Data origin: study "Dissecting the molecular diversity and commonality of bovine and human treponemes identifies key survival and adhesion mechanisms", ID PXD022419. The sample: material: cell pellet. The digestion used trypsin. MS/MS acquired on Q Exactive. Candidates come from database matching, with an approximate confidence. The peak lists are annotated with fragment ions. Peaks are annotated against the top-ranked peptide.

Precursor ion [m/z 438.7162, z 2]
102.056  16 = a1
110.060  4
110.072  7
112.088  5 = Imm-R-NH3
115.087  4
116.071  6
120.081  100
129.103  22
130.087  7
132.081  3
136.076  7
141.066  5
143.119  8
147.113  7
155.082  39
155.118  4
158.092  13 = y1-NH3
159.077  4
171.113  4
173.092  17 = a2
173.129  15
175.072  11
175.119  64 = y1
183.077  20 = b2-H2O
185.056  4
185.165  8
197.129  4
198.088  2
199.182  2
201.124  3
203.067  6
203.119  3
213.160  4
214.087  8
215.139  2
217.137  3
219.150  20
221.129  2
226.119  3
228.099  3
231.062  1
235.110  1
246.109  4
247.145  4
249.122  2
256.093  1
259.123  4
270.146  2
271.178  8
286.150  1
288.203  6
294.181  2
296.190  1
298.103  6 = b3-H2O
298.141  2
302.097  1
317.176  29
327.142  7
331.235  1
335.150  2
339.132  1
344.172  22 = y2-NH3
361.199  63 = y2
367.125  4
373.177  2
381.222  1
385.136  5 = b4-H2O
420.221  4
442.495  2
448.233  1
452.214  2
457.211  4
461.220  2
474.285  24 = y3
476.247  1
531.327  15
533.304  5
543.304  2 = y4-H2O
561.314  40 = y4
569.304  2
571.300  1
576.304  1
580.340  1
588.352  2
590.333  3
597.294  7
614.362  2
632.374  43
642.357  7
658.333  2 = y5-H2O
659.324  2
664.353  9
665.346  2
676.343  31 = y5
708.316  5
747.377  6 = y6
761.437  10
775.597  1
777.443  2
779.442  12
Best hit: EADSIWR (very high)
Chemical formula: C38H57N11O13
Precursor mass error: +4.7 ppm
Share of listed intensity explained: 37%
Cleavages seen: 6 of 6
From protein: GMP synthase [glutamine-hydrolyzing] (guaA, A0AAE6M8Q4)
Protein positions: 412-418
Order not fixed by the main ion series: none